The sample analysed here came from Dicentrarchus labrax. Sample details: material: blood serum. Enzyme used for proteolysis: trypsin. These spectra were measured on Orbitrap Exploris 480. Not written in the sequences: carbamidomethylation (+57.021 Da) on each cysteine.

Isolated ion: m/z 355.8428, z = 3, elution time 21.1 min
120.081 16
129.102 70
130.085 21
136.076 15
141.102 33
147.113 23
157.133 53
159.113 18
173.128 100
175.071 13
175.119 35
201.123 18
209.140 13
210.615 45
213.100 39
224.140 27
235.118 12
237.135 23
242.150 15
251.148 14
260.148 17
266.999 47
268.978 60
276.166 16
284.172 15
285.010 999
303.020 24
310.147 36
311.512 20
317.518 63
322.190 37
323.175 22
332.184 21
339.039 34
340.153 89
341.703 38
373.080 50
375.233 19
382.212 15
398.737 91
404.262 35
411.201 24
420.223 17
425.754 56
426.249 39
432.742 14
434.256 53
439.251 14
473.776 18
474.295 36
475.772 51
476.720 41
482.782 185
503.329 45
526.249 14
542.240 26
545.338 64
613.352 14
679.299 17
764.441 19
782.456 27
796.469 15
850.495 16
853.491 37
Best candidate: LSSVHMTPHG
Est. probability: 90%
Mass error: -0.7 ppm
Bond coverage: 7 of 9
From protein: Cystatin fetuin-B-type domain-containing protein (A0A8P4G3X5)
Protein positions: 64-73
Organism: Dicentrarchus labrax
Observed mass: 1064.507 Da
Specificity: one end was not made by the enzyme
Peak assignments:
a2+ 173.128
b2+ 201.123
y2+ 213.100
y3+ 310.147
y6++ 340.153
y4+ 411.201
y9++ 476.720
y5+ 542.240
y6+ 679.299